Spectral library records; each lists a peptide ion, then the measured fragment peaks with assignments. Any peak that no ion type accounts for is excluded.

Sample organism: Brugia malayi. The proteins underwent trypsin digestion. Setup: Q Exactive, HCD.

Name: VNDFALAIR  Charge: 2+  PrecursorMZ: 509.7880
120.081=9999 "imm F"
157.133=3195 "int. AL-CO"
158.092=2455 "y1-NH3"
175.119=6557 "y1"
185.128=3508 "int. AL"
197.092=2231 "b2-NH3"
214.118=2861 "b2"
219.112=1667 "int. FA"
230.077=2649 "int. ND"
235.107=3274 "int. DF-CO"
263.102=2273 "int. DF"
271.176=1800 "y2-NH3"
288.202=1390 "y2"
329.145=2956 "b3"
334.139=1982 "int. DFA"
342.213=1177 "y3-NH3"
359.239=3581 "y3"
377.145=1644 "int. NDF"
472.323=4973 "y4"
543.360=9335 "y5"
690.428=6674 "y6"
805.455=9130 "y7"
919.498=3903 "y8"
How sure: 0.99

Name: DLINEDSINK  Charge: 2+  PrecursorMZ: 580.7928
102.055=852 "imm E"
129.102=4606 "y1-H2O"
130.086=1106 "y1-NH3"
147.112=1584 "y1"
201.123=9999 "a2"
216.097=648 "int. NE-CO"
228.134=873 "int. IN"
229.118=3647 "b2"
244.092=1282 "int. NE"
244.128=582 "y2-NH3"
245.076=689 "int. ED"
261.155=1920 "y2"
446.151=701 "int. NEDS"
461.272=861 "y4"
576.299=623 "y5"
705.341=759 "y6"
819.382=4489 "y7"
932.465=1804 "y8"
How sure: 0.99

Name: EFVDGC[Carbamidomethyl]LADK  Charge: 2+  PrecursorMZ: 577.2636
102.055=1020 "a1"
120.081=9999 "imm F"
129.102=2252 "y1-H2O"
130.086=1654 "y1-NH3"
133.043=2607 "imm C(cam)"
147.112=2447 "y1"
187.107=616 "int. VD-CO"
215.102=1299 "int. VD"
218.059=1241 "int. GC[Carbamidomethyl]"
249.122=7411 "a2"
259.107=1377 "b2-H2O"
262.139=2903 "y2"
277.117=1857 "b2"
331.142=652 "int. GC[Carbamidomethyl]L"
333.085=2820 "int. DGC[Carbamidomethyl]"
333.175=2457 "y3"
358.175=926 "b3-H2O"
446.259=1225 "y4"
606.290=649 "y5"
663.311=3235 "y6"
760.326=568 "y7-H2O"
778.337=6699 "y7"
877.405=2981 "y8"
How sure: 0.99